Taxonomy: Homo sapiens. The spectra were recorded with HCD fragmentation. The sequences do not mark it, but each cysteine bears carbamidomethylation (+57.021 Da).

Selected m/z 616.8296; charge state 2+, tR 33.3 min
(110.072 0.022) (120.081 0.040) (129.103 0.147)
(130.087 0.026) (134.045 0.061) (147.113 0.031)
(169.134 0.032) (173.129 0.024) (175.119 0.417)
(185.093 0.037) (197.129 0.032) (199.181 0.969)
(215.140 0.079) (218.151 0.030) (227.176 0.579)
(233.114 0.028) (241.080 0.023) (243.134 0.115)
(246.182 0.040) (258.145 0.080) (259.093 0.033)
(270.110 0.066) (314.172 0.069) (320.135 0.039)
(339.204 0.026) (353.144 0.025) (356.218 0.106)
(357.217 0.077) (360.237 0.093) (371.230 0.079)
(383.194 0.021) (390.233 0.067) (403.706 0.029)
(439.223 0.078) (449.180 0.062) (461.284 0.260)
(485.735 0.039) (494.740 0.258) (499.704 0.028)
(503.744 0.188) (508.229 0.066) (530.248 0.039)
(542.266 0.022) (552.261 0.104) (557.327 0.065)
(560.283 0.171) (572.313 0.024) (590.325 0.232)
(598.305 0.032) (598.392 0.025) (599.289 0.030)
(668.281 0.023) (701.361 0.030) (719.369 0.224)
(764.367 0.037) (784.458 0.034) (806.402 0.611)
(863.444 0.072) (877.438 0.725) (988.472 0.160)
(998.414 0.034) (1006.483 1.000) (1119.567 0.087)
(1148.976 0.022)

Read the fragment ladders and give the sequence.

Precursor m/z = 616.8296, charge = 2+, neutral mass = 1231.645 Da.

Here is the y series, read from the C-terminus and starting from water plus a proton (19.018):
y1 175.119: +156.101 = R
y3 360.237: +185.118 = a gap (could be G + K, in either order)
y4 461.284: +101.047 = T
y5 590.325: +129.041 = E
y6 719.369: +129.044 = E
y7 806.402: +87.033 = S
y8 877.438: +71.036 = A
y9 1006.483: +129.045 = E
y10 1119.567: +113.084 = L/I
The gap from the last y ion to the whole peptide (MH+) is 113.08, which corresponds to L/I

The b ladder begins at 1.007 (a proton) and is read from the N-terminus:
b2 227.176: +226.169 = a gap consistent with L/I + L/I
b3 356.218: +129.042 = E

The steps fix LLEASEET[185.118 Da]R, where a mass stands for residues that they leave open. L = Leu or Ile.

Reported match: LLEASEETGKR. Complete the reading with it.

GK accounts for the 185.118 gap (calc. 185.116).
Calculated mass 1231.641 Da; observed 1231.645 Da.

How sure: high, 99%
Ion assignments:
| m/z | ion |
|---|---|
| 175.119 | y1 |
| 199.181 | a2 |
| 215.140 | internal-LE-CO |
| 227.176 | b2 |
| 241.080 | internal-EE-H2O |
| 243.134 | internal-LE |
| 259.093 | internal-EE |
| 314.172 | internal-LEA |
| 356.218 | b3 |
| 360.237 | y3 |
| 403.706 | y7²⁺ |
| 439.223 | y8²⁺ |
| 461.284 | y4 |
| 494.740 | y9-H2O²⁺ |
| 503.744 | y9²⁺ |
| 560.283 | y10²⁺ |
| 572.313 | y5-H2O |
| 590.325 | y5 |
| 701.361 | y6-H2O |
| 719.369 | y6 |
| 806.402 | y7 |
| 877.438 | y8 |
| 988.472 | y9-H2O |
| 1006.483 | y9 |
| 1119.567 | y10 |